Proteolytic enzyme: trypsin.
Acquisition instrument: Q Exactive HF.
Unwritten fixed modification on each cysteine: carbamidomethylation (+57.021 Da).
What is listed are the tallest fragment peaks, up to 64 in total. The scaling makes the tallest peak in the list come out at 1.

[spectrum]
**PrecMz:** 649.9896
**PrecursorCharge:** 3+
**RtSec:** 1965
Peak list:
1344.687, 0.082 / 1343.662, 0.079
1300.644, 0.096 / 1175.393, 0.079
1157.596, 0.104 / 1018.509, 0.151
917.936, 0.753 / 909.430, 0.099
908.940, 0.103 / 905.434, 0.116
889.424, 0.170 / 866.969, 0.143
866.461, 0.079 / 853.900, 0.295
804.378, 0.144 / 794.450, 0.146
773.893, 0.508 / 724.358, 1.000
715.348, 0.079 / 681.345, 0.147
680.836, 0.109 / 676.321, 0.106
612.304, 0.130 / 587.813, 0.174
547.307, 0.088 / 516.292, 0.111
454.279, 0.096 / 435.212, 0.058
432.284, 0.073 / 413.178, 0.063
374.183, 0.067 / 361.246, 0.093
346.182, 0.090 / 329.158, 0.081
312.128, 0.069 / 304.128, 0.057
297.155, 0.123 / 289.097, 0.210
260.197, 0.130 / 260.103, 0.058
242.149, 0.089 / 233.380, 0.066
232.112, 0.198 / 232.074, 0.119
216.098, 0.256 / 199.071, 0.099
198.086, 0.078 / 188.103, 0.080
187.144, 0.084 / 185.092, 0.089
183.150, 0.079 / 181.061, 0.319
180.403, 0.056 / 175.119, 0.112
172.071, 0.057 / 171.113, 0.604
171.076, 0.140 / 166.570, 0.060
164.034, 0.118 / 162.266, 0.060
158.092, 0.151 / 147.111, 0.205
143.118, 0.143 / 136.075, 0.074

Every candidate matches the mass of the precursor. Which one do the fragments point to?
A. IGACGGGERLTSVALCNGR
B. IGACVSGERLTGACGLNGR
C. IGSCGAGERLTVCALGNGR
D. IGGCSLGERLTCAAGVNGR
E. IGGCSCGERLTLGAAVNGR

(B)

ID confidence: 0.99
Assigned peaks: 175.119 y1; 346.182 y3; 516.292 y5; 676.321 y6; 374.183 y7(2+); 804.378 y8; 905.434 y9; 1018.509 y10; 587.813 y11(2+); 680.836 y13(2+); 724.358 y14(2+); 773.893 y15(2+); 853.900 y16(2+); 889.424 y17(2+); 917.936 y18(2+); 171.113 b2; 242.149 b3; 158.092 y1-NH3; 329.158 y3-NH3; 1157.596 y11-NH3; 1343.662 y13-NH3; 715.348 y14-H2O(2+); 908.940 y18-H2O(2+); 909.430 y18-NH3(2+); 143.118 a2; 172.071 internal NG; 232.074 internal AC; 289.097 internal GAC